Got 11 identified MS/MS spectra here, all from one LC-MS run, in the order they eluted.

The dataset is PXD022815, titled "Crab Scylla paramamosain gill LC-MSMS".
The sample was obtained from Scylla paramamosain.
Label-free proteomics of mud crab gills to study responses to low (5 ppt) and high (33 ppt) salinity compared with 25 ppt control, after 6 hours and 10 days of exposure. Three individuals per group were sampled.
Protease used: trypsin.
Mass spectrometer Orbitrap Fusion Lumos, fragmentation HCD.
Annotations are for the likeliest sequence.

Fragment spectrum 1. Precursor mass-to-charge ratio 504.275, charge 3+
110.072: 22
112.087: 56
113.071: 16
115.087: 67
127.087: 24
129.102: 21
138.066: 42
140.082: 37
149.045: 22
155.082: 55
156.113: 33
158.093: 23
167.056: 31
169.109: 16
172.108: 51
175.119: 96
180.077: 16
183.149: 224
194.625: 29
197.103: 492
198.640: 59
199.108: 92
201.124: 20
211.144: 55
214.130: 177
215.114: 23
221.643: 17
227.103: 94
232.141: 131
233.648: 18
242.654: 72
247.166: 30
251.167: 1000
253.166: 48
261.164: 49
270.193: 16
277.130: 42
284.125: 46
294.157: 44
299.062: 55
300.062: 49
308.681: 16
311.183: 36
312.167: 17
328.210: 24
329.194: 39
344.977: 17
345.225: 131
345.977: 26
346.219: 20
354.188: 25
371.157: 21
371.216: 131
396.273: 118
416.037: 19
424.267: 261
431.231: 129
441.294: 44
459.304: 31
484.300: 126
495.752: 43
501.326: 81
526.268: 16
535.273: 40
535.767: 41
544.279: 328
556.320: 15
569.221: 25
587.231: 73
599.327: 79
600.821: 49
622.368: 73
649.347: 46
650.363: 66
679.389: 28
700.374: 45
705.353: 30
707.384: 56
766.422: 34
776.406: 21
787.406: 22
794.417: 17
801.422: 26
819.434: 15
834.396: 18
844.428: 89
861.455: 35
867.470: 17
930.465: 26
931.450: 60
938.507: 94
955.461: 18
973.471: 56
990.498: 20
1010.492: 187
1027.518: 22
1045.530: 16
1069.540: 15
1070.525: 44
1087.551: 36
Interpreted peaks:
- y1, 175.119
- y2, 232.141
- y3++, 194.625
- y4, 501.326
- y4++, 251.167
- y5++, 308.681
- y8, 861.455
- y8++, 431.231
- y9, 990.498
- y9++, 495.752
- y10, 1087.551
- y10++, 544.279
- y11++, 600.821
- y12++, 649.347
- b2, 214.130
- b3, 311.183
- b4, 424.267
- b5++, 261.164
- b6, 650.363
- b7, 707.384
- b8, 794.417
- b10, 1010.492
- y1-NH3, 158.093
- y2-NH3, 215.114
- y3-NH3, 371.216
- y4-NH3, 484.300
- y4-NH3++, 242.654
- y5-NH3, 599.327
- y6-NH3, 700.374
- y7-NH3, 787.406
- y8-NH3, 844.428
- y9-NH3, 973.471
- y10-H2O, 1069.540
- y10-NH3, 1070.525
- y10-H2O++, 535.273
- y10-NH3++, 535.767
- b2-NH3, 197.103
- b3-NH3, 294.157
- b8-H2O, 776.406
- a4, 396.273
- a6, 622.368
- a7, 679.389
- a8, 766.422
- internal PL-CO, 183.149
- internal PE-CO, 199.108
- internal PL, 211.144
- internal PE, 227.103
- internal IR, 270.193
- internal PEG, 284.125
- internal PEGS, 371.157
- internal PEGSTD, 587.231
- immonium R-NH3, 112.087
Potential peptides:
* GRPLPEGSTDIRGR: 0.99

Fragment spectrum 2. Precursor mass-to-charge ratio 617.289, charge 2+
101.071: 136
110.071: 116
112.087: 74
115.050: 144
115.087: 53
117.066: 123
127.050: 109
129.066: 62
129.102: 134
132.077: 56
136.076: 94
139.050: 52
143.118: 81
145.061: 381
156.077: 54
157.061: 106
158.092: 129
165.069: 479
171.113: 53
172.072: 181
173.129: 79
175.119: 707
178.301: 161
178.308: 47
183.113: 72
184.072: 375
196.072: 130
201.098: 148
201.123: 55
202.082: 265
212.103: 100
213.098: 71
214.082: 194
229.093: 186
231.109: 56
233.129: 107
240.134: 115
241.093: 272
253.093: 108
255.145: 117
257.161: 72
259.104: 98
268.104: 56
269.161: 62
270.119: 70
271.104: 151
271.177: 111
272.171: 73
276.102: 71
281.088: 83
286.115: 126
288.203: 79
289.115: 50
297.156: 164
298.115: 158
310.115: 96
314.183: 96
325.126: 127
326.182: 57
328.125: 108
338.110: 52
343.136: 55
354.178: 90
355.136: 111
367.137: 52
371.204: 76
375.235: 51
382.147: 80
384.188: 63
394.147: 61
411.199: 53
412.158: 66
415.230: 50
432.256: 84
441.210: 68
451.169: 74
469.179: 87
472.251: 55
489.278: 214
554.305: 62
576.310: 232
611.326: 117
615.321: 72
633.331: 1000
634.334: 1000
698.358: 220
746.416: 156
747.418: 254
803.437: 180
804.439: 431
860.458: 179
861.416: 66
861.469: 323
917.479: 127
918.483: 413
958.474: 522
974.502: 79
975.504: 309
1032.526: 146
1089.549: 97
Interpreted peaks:
- y1, 175.119
- y2, 272.171
- y5, 554.305
- y6, 611.326
- y7, 698.358
- y8, 861.416
- y9, 958.474
- b2, 276.102
- y1-NH3, 158.092
- y2-NH3, 255.145
- y3-NH3, 326.182
- b2-CH4SO, 212.103
- immonium Q, 101.071
- immonium R-NH3, 112.087
- immonium Y, 136.076
Potential peptides:
* M[+15.9949]QPYSGPNAPR: 0.90

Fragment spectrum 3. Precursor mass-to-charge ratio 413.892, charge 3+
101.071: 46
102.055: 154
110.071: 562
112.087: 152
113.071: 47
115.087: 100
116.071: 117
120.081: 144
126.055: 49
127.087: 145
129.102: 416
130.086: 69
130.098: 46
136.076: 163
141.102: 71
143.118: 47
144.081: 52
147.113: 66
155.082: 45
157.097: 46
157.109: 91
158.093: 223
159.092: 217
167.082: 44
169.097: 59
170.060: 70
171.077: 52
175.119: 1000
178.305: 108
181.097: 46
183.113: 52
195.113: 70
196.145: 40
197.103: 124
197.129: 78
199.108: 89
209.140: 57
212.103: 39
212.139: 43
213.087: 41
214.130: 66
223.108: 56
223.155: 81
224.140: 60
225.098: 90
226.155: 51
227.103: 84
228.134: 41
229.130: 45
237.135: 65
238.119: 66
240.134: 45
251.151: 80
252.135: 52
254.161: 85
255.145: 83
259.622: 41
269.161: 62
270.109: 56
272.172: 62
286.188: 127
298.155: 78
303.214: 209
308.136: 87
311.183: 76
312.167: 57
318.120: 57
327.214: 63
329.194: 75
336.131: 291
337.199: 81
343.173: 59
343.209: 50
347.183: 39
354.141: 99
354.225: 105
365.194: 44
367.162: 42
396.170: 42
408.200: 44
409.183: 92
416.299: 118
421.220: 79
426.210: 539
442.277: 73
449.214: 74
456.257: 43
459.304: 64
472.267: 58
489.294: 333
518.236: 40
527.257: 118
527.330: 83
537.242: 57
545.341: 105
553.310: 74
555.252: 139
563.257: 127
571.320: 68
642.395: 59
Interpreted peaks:
- y1, 175.119
- y2, 303.214
- y3, 489.294
- b3, 354.141
- y1-H2O, 157.109
- y1-NH3, 158.093
- y2-NH3, 286.188
- y3-NH3, 472.267
- b3-H2O, 336.131
- b4-H2O, 449.214
- b5-H2O, 563.257
- a1, 102.055
- internal HLN, 365.194
- immonium H, 110.071
- immonium R-NH3, 112.087
- immonium W, 159.092
Potential peptides:
* ESHLNAVWKR: 0.90

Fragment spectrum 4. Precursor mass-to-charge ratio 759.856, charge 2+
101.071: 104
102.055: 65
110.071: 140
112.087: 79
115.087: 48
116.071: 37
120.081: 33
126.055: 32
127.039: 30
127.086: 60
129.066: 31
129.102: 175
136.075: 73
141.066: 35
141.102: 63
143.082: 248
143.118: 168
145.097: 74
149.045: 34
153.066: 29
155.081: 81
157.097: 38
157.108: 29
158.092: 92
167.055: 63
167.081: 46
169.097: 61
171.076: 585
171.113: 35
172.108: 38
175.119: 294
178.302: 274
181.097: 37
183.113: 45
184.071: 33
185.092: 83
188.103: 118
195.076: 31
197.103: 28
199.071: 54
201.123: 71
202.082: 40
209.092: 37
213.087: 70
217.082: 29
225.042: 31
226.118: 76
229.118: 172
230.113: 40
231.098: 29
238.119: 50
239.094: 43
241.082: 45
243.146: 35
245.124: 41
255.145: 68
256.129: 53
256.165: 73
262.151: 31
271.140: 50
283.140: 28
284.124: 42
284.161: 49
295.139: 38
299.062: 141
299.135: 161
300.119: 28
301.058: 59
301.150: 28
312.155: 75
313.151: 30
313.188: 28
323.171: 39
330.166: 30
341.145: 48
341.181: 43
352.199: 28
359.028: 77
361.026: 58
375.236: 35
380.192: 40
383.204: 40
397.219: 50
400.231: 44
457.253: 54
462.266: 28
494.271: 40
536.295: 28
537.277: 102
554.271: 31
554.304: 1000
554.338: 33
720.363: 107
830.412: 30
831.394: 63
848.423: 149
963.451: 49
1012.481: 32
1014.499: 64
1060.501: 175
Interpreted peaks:
- y1, 175.119
- y2, 262.151
- y3, 375.236
- y4, 462.266
- y7, 720.363
- y8, 848.423
- y9, 963.451
- y10, 1060.501
- b2, 229.118
- b3, 330.166
- y1-H2O, 157.108
- y1-NH3, 158.092
- y2-NH3, 245.124
- y8-H2O, 830.412
- y8-NH3, 831.394
- b3-H2O, 312.155
- a2, 201.123
- immonium Q, 101.071
- immonium E, 102.055
- immonium R-NH3, 112.087
Potential peptides:
* LDTEPDQGSNSISR: 0.99

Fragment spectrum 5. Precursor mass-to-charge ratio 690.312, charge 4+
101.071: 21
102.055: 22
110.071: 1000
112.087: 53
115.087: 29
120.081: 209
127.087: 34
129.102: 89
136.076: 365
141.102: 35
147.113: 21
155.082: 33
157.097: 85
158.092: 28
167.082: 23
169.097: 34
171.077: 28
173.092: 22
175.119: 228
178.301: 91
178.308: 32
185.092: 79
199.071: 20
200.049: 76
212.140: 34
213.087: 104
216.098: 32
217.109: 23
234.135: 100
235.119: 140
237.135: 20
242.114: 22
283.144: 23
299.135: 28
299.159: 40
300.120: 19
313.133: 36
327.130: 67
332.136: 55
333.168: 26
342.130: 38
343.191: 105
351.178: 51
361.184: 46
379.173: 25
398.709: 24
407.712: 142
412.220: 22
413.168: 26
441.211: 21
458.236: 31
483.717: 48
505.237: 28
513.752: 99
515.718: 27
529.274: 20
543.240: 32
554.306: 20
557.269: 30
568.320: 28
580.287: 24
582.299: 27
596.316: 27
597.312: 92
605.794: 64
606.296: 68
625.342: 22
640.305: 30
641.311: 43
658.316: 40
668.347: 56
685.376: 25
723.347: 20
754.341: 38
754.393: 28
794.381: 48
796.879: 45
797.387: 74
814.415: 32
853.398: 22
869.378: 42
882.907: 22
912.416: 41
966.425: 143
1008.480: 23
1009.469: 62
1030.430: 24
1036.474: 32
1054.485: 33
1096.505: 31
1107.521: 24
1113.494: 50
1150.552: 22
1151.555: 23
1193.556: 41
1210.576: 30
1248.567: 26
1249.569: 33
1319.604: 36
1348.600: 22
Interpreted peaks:
- y1, 175.119
- y3, 361.184
- y6, 685.376
- y6++, 343.191
- y7, 814.415
- y7++, 407.712
- y9++, 513.752
- y10++, 557.269
- y11, 1210.576
- y11++, 605.794
- y12++, 641.311
- b2, 235.119
- y1-NH3, 158.092
- y5-NH3, 597.312
- y5-NH3++, 299.159
- y6-NH3, 668.347
- y7-NH3, 797.387
- y7-H2O++, 398.709
- y8-NH3, 912.416
- y9-H2O, 1008.480
- y9-NH3, 1009.469
- y9-NH3++, 505.237
- y10-NH3, 1096.505
- y11-NH3, 1193.556
- b2-H2O, 217.109
- b3-H2O, 332.136
- internal AP-CO, 141.102
- internal PS-CO, 157.097
- internal PS-H2O, 167.082
- internal AP, 169.097
- internal PS, 185.092
- internal PD, 213.087
- internal SPD, 300.120
- internal PDN, 327.130
- internal PDE, 342.130
- internal PDEA, 413.168
- internal PDNLR, 596.316
- immonium E, 102.055
- immonium H, 110.071
- immonium R-NH3, 112.087
- immonium F, 120.081
- immonium Y, 136.076
- y11++ isotope, 606.296
Potential peptides:
* HPDNLRM[+15.9949]DGDFYAPSPDEAPRGER: 0.90

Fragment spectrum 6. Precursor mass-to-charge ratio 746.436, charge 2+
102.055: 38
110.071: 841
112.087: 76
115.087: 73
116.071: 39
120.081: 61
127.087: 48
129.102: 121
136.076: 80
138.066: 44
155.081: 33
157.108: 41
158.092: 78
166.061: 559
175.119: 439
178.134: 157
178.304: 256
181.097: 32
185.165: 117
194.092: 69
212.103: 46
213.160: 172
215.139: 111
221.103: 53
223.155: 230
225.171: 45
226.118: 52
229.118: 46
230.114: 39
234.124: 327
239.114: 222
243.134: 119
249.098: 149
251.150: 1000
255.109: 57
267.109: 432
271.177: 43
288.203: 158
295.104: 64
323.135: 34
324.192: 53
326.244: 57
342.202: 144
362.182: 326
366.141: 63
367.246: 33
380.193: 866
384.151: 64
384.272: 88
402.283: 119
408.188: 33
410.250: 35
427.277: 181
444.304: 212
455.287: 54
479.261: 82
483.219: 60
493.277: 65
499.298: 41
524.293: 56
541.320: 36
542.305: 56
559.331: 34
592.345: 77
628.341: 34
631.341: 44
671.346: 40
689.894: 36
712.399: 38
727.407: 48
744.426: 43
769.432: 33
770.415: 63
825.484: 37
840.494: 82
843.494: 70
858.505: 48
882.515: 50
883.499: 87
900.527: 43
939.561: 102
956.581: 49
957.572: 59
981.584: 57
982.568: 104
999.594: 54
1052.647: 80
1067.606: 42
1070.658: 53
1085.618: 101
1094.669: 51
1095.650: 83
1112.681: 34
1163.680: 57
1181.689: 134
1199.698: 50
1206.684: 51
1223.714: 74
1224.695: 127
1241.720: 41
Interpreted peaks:
- y1, 175.119
- y2, 288.203
- y3, 444.304
- y4, 559.331
- y7, 900.527
- y8, 999.594
- y9, 1112.681
- y10, 1241.720
- y11++, 689.894
- b2, 251.150
- b3, 380.193
- b4, 493.277
- b5, 592.345
- y1-H2O, 157.108
- y1-NH3, 158.092
- y2-NH3, 271.177
- y3-NH3, 427.277
- y4-H2O, 541.320
- y4-NH3, 542.305
- y5-NH3, 671.346
- y6-H2O, 769.432
- y6-NH3, 770.415
- y7-H2O, 882.515
- y7-NH3, 883.499
- y8-H2O, 981.584
- y8-NH3, 982.568
- y9-H2O, 1094.669
- y9-NH3, 1095.650
- y10-H2O, 1223.714
- y10-NH3, 1224.695
- b3-H2O, 362.182
- a2, 223.155
- internal IV-CO, 185.165
- internal IV, 213.160
- internal EI-CO, 215.139
- internal VE, 229.118
- internal HE-CO, 239.114
- internal EI, 243.134
- internal HE-H2O, 249.098
- internal HE, 267.109
- internal EIV-H2O, 324.192
- internal IVL, 326.244
- internal EIV, 342.202
- internal EIVL, 455.287
- internal HEIV, 479.261
- immonium E, 102.055
- immonium H, 110.071
- immonium R-NH3, 112.087
Potential peptides:
* IHEIVLVEDRIR: 0.99

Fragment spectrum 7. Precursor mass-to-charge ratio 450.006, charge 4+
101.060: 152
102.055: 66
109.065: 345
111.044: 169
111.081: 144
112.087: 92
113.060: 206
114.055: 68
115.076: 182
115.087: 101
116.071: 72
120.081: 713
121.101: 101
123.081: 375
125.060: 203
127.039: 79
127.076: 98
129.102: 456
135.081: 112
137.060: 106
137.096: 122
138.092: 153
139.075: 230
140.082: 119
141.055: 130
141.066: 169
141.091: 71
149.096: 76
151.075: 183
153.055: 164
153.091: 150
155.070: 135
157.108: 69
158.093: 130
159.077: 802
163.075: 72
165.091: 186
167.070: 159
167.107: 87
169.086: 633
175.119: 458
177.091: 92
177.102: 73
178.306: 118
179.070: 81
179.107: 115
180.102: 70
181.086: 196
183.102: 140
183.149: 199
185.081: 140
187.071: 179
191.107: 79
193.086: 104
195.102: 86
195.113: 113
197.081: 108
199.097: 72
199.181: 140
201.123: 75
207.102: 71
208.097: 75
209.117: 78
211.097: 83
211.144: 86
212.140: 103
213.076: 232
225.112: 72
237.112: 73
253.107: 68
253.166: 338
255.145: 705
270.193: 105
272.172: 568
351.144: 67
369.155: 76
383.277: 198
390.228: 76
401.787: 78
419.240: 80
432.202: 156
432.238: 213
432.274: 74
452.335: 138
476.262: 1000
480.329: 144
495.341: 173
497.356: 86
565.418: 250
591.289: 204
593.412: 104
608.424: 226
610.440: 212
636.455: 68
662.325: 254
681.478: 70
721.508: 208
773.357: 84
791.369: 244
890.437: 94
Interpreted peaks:
- y1, 175.119
- y2, 272.172
- y3, 419.240
- y4, 476.262
- y5, 591.289
- y6, 662.325
- y7, 791.369
- y8, 890.437
- b2, 187.071
- y1-H2O, 157.108
- y1-NH3, 158.093
- y2-NH3, 255.145
- y7-H2O, 773.357
- a2, 159.077
- internal LIR, 383.277
- internal LIRP, 480.329
- internal RPIK, 495.341
- immonium E, 102.055
- immonium R-NH3, 112.087
- immonium F, 120.081
Potential peptides:
* DALIRPIKVEADGFPR: 0.99

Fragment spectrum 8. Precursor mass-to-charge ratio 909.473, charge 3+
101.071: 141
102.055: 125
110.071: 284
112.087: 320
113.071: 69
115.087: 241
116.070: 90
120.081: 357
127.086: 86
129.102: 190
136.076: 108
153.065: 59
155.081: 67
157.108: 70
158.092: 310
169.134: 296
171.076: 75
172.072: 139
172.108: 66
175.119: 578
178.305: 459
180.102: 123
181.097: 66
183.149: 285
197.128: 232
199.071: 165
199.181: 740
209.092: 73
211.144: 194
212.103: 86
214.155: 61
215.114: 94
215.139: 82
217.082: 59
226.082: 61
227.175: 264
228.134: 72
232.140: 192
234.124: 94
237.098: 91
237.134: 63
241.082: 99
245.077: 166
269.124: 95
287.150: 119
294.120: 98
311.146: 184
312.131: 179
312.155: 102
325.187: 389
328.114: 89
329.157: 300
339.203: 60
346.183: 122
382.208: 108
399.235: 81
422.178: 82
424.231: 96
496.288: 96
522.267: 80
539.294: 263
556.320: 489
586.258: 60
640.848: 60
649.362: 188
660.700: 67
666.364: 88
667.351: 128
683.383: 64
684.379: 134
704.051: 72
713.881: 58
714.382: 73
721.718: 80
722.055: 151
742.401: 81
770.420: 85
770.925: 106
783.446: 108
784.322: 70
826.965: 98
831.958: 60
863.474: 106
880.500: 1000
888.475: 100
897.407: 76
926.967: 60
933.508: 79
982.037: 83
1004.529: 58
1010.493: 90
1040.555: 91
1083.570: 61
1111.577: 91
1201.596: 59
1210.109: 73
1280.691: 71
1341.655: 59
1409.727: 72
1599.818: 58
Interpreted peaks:
- y1, 175.119
- y2, 232.140
- y3, 346.183
- y5, 556.320
- y6, 684.379
- y7, 783.446
- y8, 880.500
- y11++, 649.362
- y12++, 713.881
- y13++, 770.420
- y14++, 826.965
- b2, 227.175
- y1-H2O, 157.108
- y1-NH3, 158.092
- y2-NH3, 215.114
- y3-NH3, 329.157
- y5-NH3, 539.294
- y6-NH3, 667.351
- y8-NH3, 863.474
- y11-NH3, 1280.691
- y11-NH3++, 640.848
- y12-NH3, 1409.727
- y17-NH3++, 982.037
- b9-CH4SO, 1010.493
- a2, 199.181
- internal PV-CO, 169.134
- internal GN, 172.072
- internal PL-CO, 183.149
- internal PV, 197.128
- internal PL, 211.144
- internal DE-CO, 217.082
- internal VQ, 228.134
- internal DE, 245.077
- internal PVQ, 325.187
- internal QPL, 339.203
- internal PLNG, 382.208
- immonium Q, 101.071
- immonium E, 102.055
- immonium R-NH3, 112.087
- immonium F, 120.081
- y12++ isotope, 714.382
- y13++ isotope, 770.925
Potential peptides:
* ILM[+15.9949]DEEGNRLIENFRPVQPLNGR: 0.99

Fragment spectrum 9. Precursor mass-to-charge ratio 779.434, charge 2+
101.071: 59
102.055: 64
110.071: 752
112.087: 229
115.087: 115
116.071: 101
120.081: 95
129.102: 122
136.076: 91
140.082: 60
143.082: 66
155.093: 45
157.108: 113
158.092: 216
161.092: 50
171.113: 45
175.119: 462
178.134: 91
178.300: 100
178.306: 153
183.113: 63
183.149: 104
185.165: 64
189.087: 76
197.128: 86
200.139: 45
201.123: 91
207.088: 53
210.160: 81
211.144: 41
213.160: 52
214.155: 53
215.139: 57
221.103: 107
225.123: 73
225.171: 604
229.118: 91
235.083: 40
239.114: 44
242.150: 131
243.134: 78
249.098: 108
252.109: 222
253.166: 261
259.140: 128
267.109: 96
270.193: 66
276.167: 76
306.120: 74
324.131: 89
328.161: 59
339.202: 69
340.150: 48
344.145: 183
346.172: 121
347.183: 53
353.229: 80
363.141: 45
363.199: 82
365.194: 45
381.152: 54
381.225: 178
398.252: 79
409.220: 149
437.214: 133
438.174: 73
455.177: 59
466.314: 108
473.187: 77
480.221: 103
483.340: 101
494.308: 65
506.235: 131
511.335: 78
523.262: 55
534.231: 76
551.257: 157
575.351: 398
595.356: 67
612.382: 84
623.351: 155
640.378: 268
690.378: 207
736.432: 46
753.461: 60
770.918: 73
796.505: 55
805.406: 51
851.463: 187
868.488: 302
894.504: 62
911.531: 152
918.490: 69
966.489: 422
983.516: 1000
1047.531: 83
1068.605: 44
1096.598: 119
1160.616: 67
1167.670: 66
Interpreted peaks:
- y1, 175.119
- y2, 276.167
- y3, 363.199
- y5, 575.351
- y6, 690.378
- y7, 805.406
- y8, 918.490
- y9, 1047.531
- y10, 1160.616
- b2, 270.193
- b3, 398.252
- b4, 511.335
- b5, 640.378
- b6, 753.461
- b7, 868.488
- b8, 983.516
- b9, 1096.598
- y1-H2O, 157.108
- y1-NH3, 158.092
- y2-NH3, 259.140
- y3-NH3, 346.172
- b2-NH3, 253.166
- b3-NH3, 381.225
- b4-NH3, 494.308
- b5-NH3, 623.351
- b6-NH3, 736.432
- b7-NH3, 851.463
- b8-NH3, 966.489
- a4, 483.340
- a5, 612.382
- a9, 1068.605
- precursor-NH3++, 770.918
- internal ST-CO, 161.092
- internal LV-CO, 185.165
- internal ST, 189.087
- internal LD-CO, 201.123
- internal LV, 213.160
- internal LQ-CO, 214.155
- internal IE-CO, 215.139
- internal IE-H2O, 225.123
- internal LD, 229.118
- internal LQ, 242.150
- internal IE, 243.134
- internal LDD, 344.145
- internal ELDD, 473.187
- immonium Q, 101.071
- immonium E, 102.055
- immonium R-NH3, 112.087
Potential peptides:
* RLQIELDDLVSTR: 0.99

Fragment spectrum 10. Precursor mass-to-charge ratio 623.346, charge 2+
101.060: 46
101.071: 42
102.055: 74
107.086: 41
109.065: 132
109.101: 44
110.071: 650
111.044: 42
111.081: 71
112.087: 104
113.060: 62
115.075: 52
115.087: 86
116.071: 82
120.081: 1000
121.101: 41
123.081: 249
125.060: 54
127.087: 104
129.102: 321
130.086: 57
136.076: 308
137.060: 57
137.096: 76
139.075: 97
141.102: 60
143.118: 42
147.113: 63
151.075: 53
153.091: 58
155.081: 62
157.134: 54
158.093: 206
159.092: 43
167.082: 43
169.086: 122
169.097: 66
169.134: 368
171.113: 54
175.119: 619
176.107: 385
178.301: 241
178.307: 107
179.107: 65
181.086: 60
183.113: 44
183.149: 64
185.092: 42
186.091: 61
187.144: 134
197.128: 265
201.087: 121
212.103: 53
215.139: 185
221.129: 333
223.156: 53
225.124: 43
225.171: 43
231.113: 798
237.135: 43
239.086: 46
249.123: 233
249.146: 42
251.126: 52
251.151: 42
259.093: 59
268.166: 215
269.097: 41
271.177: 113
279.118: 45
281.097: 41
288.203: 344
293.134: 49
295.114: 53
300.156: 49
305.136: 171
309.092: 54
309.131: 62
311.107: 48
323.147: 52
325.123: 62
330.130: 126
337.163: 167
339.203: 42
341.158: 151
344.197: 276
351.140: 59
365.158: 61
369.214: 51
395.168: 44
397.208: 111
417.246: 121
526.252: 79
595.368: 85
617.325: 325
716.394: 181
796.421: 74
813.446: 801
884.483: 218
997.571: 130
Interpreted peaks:
- y1, 175.119
- y2, 288.203
- y3, 417.246
- y5, 617.325
- y6, 716.394
- y7, 813.446
- y8, 884.483
- y9, 997.571
- b2, 249.123
- y1-NH3, 158.093
- y2-NH3, 271.177
- y7-NH3, 796.421
- b2-H2O, 231.113
- b3-H2O, 344.197
- a2, 221.129
- internal AP-CO, 141.102
- internal VA-CO, 143.118
- internal AP, 169.097
- internal PV-CO, 169.134
- internal VA, 171.113
- internal TL-CO, 187.144
- internal PV, 197.128
- internal AE, 201.087
- internal TL, 215.139
- internal EE, 259.093
- internal APV, 268.166
- internal VAE, 300.156
- internal AEE, 330.130
- internal APVA, 339.203
- internal PVAE, 397.208
- internal PVAEE, 526.252
- immonium E, 102.055
- immonium R-NH3, 112.087
- immonium F, 120.081
Potential peptides:
* FTLAPVAEELR: 0.99

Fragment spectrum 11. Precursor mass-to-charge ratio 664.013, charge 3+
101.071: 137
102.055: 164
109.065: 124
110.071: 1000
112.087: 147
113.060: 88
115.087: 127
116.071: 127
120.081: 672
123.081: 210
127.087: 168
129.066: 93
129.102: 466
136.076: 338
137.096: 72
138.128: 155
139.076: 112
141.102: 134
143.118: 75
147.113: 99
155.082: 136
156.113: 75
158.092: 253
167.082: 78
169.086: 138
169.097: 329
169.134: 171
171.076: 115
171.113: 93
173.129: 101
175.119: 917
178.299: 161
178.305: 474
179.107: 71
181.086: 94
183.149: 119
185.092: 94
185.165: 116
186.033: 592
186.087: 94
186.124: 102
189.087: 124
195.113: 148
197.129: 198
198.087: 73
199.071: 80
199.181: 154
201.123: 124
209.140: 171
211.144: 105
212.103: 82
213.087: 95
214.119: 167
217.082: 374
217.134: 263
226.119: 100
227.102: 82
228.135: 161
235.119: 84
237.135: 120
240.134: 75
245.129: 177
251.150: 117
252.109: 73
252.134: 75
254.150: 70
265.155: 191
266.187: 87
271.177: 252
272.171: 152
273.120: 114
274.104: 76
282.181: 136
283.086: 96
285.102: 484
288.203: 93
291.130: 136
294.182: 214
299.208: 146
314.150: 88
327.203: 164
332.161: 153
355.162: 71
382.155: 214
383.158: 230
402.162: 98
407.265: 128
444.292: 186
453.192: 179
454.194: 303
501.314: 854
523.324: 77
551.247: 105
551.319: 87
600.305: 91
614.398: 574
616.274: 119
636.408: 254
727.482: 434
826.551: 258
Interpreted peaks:
- y1, 175.119
- y2, 288.203
- y4, 444.292
- y5, 501.314
- y6, 614.398
- y7, 727.482
- y8, 826.551
- b2, 217.082
- b3, 274.104
- b4, 402.162
- y1-NH3, 158.092
- y2-NH3, 271.177
- b2-H2O, 199.071
- a2, 189.087
- internal GGV, 214.119
- internal IGG, 228.135
- internal PFS-H2O, 314.150
- internal IGGV, 327.203
- internal PFS, 332.161
- immonium Q, 101.071
- immonium E, 102.055
- immonium R-NH3, 112.087
- immonium F, 120.081
Potential peptides:
* TDGQPFSSNTEVLIGGVLR: 0.99